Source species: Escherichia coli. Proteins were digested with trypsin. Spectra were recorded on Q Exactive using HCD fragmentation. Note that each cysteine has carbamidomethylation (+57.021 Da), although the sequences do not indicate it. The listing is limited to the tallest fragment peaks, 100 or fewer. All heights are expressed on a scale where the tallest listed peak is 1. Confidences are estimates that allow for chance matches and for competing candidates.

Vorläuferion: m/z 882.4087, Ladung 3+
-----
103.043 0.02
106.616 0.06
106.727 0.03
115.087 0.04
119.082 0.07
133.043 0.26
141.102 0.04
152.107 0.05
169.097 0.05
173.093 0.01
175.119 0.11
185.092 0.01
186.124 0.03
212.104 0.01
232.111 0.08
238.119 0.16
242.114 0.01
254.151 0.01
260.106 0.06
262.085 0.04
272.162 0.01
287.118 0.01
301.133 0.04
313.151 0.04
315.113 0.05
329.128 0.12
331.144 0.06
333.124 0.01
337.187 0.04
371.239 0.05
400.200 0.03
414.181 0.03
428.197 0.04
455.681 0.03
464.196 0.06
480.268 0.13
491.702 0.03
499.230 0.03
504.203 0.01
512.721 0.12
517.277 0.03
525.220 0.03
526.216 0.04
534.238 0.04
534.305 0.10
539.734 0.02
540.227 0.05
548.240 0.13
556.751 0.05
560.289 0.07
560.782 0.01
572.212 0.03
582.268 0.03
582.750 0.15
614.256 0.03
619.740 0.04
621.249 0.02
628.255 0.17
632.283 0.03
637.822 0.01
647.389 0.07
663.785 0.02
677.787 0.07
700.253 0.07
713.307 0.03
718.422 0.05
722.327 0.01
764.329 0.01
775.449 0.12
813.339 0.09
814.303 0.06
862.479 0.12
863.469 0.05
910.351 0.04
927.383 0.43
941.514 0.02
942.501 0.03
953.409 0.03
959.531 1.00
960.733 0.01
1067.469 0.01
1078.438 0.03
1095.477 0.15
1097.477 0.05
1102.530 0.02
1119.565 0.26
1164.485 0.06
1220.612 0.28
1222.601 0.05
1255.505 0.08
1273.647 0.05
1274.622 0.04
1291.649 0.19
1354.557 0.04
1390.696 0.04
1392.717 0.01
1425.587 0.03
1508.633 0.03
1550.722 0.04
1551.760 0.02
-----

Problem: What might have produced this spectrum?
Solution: LCEHCLNPACVATCPSGAIYK(cr)R, probability 0.99

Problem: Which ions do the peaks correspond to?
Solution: 133.04 (imm. C(cam)); 141.10 (internal-PA-CO); 169.10 (internal-PA); 173.09 (internal-AT); 175.12 (y1); 185.09 (internal-PS); 186.12 (y2^2); 212.10 (internal-NP); 232.11 (internal-CV-CO); 242.11 (internal-PSG); 254.15 (internal-VAT-H2O); 260.11 (internal-CV); 262.09 (internal-TC); 272.16 (internal-VAT); 313.15 (internal-PSGA); 315.11 (internal-ATC-H2O); 329.13 (internal-PAC); 331.14 (internal-ACV); 333.12 (internal-ATC); 371.24 (y2); 428.20 (internal-PACV); 455.68 (b7-NH3^2); 464.20 (b7^2); 480.27 (y8^2); 499.23 (internal-PACVA); 504.20 (b8-NH3^2); 512.72 (b8^2); 517.28 (y3-NH3); 534.31 (y3); 540.23 (b4); 548.24 (b9^2); 560.29 (y9^2); 619.74 (b10-NH3^2); 628.26 (b10^2); 637.82 (y11-NH3^2); 647.39 (y4); 677.79 (b11^2); 700.25 (b5); 713.31 (b12^2); 718.42 (y5); 775.45 (y6); 813.34 (b6); 862.48 (y7); 910.35 (b7-NH3); 927.38 (b7); 941.51 (y8-H2O); 942.50 (y8-NH3); 959.53 (y8); 1078.44 (b9-NH3); 1095.48 (b9); 1102.53 (y9-NH3); 1119.57 (y9); 1220.61 (y10); 1255.51 (b10); 1273.65 (y11-H2O); 1274.62 (y11-NH3); 1291.65 (y11); 1354.56 (b11); 1508.63 (b13-H2O)

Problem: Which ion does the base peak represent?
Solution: Ion y8 is the peak at m/z 959.531: the last 8 residues (PSGAIYKR), charge 1+.